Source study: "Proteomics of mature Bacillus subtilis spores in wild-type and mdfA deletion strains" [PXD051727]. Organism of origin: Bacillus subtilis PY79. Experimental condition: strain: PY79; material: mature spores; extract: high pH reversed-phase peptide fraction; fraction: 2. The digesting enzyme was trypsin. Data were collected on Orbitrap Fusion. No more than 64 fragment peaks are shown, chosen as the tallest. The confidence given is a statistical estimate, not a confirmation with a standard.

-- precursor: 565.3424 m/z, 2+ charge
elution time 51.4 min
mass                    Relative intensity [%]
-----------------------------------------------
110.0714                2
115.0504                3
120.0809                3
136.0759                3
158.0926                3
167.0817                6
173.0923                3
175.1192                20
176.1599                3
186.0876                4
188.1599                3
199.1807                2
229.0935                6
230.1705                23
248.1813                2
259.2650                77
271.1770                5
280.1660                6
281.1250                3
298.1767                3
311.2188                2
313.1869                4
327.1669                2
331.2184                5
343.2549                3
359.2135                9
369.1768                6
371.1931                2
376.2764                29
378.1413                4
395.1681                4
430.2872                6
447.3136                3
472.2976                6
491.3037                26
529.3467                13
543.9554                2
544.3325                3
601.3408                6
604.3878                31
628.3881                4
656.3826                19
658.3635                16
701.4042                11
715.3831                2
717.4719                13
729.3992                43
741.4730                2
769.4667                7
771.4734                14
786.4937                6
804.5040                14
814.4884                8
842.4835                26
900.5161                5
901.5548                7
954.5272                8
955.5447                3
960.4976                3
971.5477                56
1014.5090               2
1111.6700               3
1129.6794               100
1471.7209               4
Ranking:
1. [TMT6plex]-ELEGALIR (confidence 99%)
Modifications: a TMT 6/10/11-plex tag on the N-terminus; Molecular formula: C47[13C]4H89N12[15N]O15; Precursor error: -0.3 ppm; Share of listed intensity explained: 43%; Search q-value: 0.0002; Source protein: Chromosomal replication initiator protein DnaA (dnaA, P05648); Species: Bacillus subtilis; Observed mass: 1128.670 Da; Residues the ladder does not order: none
What each peak is:
158.0926 → y1-NH3
175.1192 → y1
230.1705 → tag ion
271.1770 → y2-NH3
331.2184 → a1
359.2135 → b1
371.1931 → internal-LEGA
472.2976 → b2
529.3467 → y5
601.3408 → b3
658.3635 → b4
701.4042 → a5
729.3992 → b5
771.4734 → y7
814.4884 → a6
842.4835 → b6
1129.6794 → parent